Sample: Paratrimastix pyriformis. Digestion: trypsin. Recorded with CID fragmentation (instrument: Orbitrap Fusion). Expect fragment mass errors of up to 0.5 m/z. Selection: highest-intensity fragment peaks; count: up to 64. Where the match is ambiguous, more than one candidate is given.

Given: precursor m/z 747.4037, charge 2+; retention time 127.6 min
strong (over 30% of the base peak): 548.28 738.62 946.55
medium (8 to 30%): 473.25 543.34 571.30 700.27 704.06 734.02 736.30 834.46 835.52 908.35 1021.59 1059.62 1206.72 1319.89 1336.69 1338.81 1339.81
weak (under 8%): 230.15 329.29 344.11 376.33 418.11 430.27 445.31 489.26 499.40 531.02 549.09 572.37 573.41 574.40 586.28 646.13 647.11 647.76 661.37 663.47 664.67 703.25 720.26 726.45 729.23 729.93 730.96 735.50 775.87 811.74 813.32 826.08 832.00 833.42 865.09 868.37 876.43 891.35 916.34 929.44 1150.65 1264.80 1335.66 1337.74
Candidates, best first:
1. (tmt)-NELNMDLFLR: high
Modified residues: a TMT 6/10/11-plex tag on the N-terminus; Elemental formula: C63[13C]4H109N16[15N]O19S; Precursor mass error: +1.2 ppm; Intensity explained: 55%; Cleavages seen: 9 of 9; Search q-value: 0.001
Peaks accounted for: 548.28 -> y4; 663.47 -> y5; 908.35 -> y7; 1021.59 -> y8; 1150.65 -> y9; 344.11 -> b1; 473.25 -> b2; 586.28 -> b3; 700.27 -> b4; 946.55 -> b6; 1059.62 -> b7; 1206.72 -> b8; 1319.89 -> b9; 813.32 -> b5-18; 929.44 -> b6-17; 445.31 -> a2; 738.62 -> precursor-18^2; 549.09 -> y4 M+1